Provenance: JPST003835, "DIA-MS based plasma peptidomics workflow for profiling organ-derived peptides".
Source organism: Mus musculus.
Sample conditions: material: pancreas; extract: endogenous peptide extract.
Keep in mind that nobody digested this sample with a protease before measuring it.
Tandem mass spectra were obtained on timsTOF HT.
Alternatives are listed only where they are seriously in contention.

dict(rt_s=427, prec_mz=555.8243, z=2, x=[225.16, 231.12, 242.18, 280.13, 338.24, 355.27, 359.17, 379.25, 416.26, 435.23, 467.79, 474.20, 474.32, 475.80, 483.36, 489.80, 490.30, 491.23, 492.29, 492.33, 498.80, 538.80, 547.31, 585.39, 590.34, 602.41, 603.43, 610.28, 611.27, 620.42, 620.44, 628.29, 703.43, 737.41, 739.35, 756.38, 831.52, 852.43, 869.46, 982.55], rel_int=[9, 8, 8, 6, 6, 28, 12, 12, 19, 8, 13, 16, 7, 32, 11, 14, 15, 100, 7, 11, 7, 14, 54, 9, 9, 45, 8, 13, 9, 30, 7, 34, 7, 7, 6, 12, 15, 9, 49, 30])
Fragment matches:
| m/z | ion |
|---|---|
| 280.13 | y2 +FN |
| 491.23 | y4 +PN |
| 628.29 | y5 +H |
| 756.38 | y6 +K |
| 869.46 | y7 +I |
| 435.23 | y7 2+ |
| 982.55 | y8 +I |
| 242.18 | b2 +KI |
| 355.27 | b3 +I |
| 483.36 | b4 +K |
| 620.42 | b5 +H |
| 831.52 | b7 +PN |
| 416.26 | b7 2+ |
| 489.80 | b8 2+ +F |
| 474.20 | y4-NH3 |
| 739.35 | y6-NH3 |
| 852.43 | y7-NH3 |
| 225.16 | b2-NH3 |
| 338.24 | b3-NH3 |
| 602.41 | b5-H2O |
| 547.31 | precursor-NH3 2+ |
| 359.17 | int(PNF) |
| 379.25 | int(IKH) |
| 492.33 | int(IIKH) |
| 490.30 | b8 2+ 13C |
Peptide matches:
1. KIIKHPNFN, almost certain
Calculated monoisotopic mass: 1109.6346 Da; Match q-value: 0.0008; Neutral mass: 1109.634 Da; Residues the ladder does not order: P6-N7